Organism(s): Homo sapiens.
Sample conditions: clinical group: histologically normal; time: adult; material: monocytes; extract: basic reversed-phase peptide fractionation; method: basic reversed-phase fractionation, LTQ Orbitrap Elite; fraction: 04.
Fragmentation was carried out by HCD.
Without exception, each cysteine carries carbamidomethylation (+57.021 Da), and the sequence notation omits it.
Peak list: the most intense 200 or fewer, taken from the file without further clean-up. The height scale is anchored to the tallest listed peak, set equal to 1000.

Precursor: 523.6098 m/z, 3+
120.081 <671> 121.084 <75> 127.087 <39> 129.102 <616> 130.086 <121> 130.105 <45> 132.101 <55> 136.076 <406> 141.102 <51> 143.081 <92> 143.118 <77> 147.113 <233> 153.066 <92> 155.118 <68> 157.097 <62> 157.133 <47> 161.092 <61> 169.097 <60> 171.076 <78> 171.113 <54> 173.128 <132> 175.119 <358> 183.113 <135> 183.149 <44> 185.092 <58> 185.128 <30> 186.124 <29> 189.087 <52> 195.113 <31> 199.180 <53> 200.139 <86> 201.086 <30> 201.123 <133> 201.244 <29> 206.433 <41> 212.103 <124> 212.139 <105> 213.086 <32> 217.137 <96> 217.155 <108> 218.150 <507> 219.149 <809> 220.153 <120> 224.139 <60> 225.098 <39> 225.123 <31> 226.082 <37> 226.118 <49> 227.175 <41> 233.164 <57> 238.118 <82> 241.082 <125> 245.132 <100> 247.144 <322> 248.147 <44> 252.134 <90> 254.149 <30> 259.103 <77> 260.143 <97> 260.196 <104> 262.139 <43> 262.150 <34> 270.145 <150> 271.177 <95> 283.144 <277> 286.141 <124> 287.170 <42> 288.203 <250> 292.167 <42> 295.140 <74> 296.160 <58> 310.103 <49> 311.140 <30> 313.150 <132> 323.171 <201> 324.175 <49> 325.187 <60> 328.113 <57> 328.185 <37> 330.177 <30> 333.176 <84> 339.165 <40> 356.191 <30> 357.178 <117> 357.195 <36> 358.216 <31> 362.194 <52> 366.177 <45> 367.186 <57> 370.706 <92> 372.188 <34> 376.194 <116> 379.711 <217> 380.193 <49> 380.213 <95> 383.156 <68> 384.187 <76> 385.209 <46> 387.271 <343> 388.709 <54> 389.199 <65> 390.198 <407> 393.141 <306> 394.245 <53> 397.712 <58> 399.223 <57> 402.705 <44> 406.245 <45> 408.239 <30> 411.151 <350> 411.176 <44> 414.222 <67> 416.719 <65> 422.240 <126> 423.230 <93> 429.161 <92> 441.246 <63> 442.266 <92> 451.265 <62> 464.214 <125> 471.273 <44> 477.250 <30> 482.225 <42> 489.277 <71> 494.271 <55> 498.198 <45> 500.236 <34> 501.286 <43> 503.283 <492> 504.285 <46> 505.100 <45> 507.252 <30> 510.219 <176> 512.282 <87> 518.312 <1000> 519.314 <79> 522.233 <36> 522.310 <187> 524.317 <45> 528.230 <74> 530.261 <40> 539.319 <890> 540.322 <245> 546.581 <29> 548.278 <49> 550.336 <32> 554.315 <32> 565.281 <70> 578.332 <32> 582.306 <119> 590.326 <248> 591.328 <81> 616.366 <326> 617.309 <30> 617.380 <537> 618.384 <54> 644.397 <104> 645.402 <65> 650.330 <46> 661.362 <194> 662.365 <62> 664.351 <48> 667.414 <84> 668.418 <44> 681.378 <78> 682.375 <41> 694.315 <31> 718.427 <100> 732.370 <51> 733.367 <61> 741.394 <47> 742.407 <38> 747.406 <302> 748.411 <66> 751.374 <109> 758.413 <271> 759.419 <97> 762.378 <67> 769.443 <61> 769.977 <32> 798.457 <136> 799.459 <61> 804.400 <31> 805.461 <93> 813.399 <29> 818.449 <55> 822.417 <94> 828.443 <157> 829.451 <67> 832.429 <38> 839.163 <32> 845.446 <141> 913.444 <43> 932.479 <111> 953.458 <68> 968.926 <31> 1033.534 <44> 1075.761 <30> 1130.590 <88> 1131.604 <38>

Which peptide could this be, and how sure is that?
FYKPNTAMLLGDAK [high, 99%]

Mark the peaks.
imm(F) 120.081 | imm(F)+i 121.084 | y1-H2O 129.102 | y1-NH3 130.086 | y1-H2O+i 130.105 | imm(Y) 136.076 | y1 147.113 | y2-H2O 200.139 | y2-NH3 201.123 | y2 218.150 | a2 283.144 | int. LGD 286.141 | int. PNT-H2O 295.140 | b2 311.140 | int. PNT 313.150 | y3 333.176 | int. LGDA 357.178 | int. MLL 358.216 | b6-H2O²⁺ 367.186 | y4-H2O 372.188 | b6²⁺ 376.194 | int. PNTA 384.187 | y4 390.198 | int. LLGD 399.223 | b7-H2O²⁺ 402.705 | int. KPNT 441.246 | y5 503.283 | y5+i 504.285 | y6 616.366 | b5 650.330 | b6-H2O 733.367 | y7 747.406 | y7+i 748.411 | b6 751.374 | b7-H2O 804.400 | y8 818.449 | b7 822.417 | b8 953.458 | y10 1033.534 | y11 1130.590 | y11+i 1131.604

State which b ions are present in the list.
b2, b5, b6, b7 and b8.

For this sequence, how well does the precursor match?
That is an error of +0.5 ppm, since the calculated m/z is 523.6096.